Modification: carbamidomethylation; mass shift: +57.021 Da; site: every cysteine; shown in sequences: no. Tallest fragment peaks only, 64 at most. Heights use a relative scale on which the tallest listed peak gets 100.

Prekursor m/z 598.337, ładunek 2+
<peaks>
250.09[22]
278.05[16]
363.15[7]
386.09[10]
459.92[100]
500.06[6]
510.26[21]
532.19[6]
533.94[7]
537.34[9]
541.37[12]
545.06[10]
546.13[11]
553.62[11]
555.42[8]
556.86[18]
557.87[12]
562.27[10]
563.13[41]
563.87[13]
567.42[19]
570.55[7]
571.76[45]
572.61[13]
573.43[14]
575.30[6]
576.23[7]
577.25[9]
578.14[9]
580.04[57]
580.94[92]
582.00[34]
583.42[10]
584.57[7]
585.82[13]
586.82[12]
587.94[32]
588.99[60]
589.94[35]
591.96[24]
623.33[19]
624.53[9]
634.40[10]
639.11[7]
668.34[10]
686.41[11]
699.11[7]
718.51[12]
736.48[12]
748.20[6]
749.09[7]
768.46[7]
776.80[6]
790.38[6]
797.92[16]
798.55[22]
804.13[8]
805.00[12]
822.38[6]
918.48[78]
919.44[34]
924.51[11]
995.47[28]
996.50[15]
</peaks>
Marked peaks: 363.15 [y3+], 510.26 [y4+], 555.42 [b6-H2O+], 573.43 [b6+], 588.99 [prec-H2O++], 623.33 [y5+], 624.53 [y5+ isotope], 668.34 [b7-H2O+], 686.41 [b7+], 736.48 [y6+], 924.51 [y8+], 995.47 [y9+], 996.50 [y9+ isotope]
Ranking:
* TVASTLLFTSR (99%)
Modified residues: none | Share of listed intensity explained: 19% | Backbone bonds with an ion: 6 of 10 | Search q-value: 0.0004 | Measured neutral mass: 1194.659 Da | Order not shown by the fragments: T1-V2, S4-T5, T9-R11

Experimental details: Cleaved with trypsin. Method used for fragmentation: CID. Fragments were measured at unit resolution, so match them within 0.5 m/z.